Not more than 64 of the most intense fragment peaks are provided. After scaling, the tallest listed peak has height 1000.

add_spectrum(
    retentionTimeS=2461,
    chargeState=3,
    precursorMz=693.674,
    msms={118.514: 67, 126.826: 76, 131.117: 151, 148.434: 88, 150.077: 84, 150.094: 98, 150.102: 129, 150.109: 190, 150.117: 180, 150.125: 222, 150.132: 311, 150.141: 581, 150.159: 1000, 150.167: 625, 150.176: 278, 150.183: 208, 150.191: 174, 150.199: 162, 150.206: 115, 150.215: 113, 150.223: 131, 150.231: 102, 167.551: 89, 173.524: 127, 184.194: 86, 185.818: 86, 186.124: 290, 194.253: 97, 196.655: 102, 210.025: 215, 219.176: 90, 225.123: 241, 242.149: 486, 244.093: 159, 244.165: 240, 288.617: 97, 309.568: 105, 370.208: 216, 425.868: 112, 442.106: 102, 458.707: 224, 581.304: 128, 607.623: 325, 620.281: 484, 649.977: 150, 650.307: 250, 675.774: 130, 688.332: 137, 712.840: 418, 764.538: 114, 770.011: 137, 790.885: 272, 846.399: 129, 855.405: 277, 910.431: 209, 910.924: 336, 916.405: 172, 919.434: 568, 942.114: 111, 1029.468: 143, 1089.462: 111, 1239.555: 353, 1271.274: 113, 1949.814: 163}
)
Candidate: LQQEGVGKPPEPAEDMEPK (90%)
Modifications: none; Monoisotopic mass: 2077.9990 Da; Share of listed intensity explained: 34%; Backbone bonds with an ion: 7 of 18; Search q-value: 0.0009; From protein: Trans-golgi network protein 2 (TGOLN2, A0A3Q2KP35); Location: 277-295; Peptide ends: one end was not made by the enzyme; Residues whose order the peaks leave open: L1-Q2, G5-V6, G7-K8, P9-E11, P12-E17, P18-K19
Annotated peaks: 919.43 = y17(2+), 242.15 = b2, 620.28 = y11(2+), 712.84 = y13(2+), 1239.56 = y11, 910.92 = y17-NH3(2+), 855.41 = y16(2+), 790.89 = y15(2+), 225.12 = b2-NH3, 244.17 = y2, 458.71 = y8(2+), 370.21 = b3, 910.43 = y17-H2O(2+), 916.41 = y8, 846.40 = y16-H2O(2+)

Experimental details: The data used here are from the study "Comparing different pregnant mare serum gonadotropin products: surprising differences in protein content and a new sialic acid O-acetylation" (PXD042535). Material from Equus caballus was analysed. Experimental condition: material: pregnant mare serum gonadotropin product; product: company C. Proteins were subjected to digestion with trypsin. Instrument: Q Exactive.